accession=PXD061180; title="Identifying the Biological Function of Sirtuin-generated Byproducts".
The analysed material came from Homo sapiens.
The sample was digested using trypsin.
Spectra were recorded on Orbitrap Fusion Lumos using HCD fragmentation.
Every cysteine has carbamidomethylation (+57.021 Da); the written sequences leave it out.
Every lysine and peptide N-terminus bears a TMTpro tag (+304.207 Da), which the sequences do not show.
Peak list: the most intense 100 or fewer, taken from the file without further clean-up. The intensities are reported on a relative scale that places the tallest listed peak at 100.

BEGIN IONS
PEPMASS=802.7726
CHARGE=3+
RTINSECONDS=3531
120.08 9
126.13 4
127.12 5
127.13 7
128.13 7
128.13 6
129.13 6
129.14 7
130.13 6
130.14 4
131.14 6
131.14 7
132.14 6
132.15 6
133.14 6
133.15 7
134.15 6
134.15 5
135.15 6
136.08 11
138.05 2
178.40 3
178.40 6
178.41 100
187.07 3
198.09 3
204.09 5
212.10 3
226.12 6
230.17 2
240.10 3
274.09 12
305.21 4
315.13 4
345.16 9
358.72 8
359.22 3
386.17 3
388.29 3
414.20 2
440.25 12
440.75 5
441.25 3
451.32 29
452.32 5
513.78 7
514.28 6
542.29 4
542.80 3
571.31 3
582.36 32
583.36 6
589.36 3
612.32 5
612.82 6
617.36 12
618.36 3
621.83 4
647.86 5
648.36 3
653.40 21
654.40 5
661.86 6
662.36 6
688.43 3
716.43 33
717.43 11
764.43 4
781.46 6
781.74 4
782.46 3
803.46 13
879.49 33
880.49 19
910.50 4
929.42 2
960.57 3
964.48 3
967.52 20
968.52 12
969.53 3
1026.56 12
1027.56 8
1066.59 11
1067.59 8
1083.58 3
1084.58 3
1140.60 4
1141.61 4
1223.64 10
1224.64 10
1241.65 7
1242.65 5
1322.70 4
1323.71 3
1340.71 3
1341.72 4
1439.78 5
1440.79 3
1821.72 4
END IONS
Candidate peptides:
* PSQVYFGGTVVGEQAMK (firm, 99%)
Modified residues: only the fixed ones; Molecular formula: C96[13C]14H174N22[15N]4O31S; Explained intensity: 66%; Backbone bonds with an ion: 14 of 16; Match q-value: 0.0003; Protein: Integrin alpha-6 (ITGA6, P23229); Organism: Homo sapiens; Observed mass: 2405.296 Da; Residues the ladder does not order: P1-Q3
Peak labels:
  451.32 y1
  582.36 y2
  653.40 y3
  781.46 y4
  910.50 y5
  967.52 y6
  1066.59 y7
  617.36 b3
  716.43 b4
  879.49 b5
  1026.56 b6
  1083.58 b7
  1140.60 b8
  1241.65 b9
  1340.71 b10
  1439.78 b11
  764.43 y4-NH3
  1223.64 b9-H2O
  1322.70 b10-H2O
  589.36 a3
  688.43 a4
  187.07 internal-GE
  315.13 internal-GEQ
  386.17 internal-GEQA
  414.20 internal-VGEQ
  120.08 F immonium
  136.08 Y immonium
  305.21 intact tag
  126.13 reporter
  127.12 reporter
  127.13 reporter
  128.13 reporter
  128.13 reporter
  129.13 reporter
  129.14 reporter
  130.13 reporter
  130.14 reporter
  131.14 reporter
  131.14 reporter
  132.14 reporter
  132.15 reporter
  133.14 reporter
  133.15 reporter
  134.15 reporter
  134.15 reporter
  135.15 reporter
  452.32 y1 isotope
  583.36 y2 isotope
  618.36 b3 isotope
  654.40 y3 isotope
  717.43 b4 isotope
  782.46 y4 isotope
  880.49 b5 isotope
  968.52 y6 isotope
  969.53 y6 2nd isotope
  1027.56 b6 isotope
  1067.59 y7 isotope
  1084.58 b7 isotope
  1141.61 b8 isotope
  1224.64 b9-H2O isotope
  1242.65 b9 isotope
  1323.71 b10-H2O isotope
  1341.72 b10 isotope
  1440.79 b11 isotope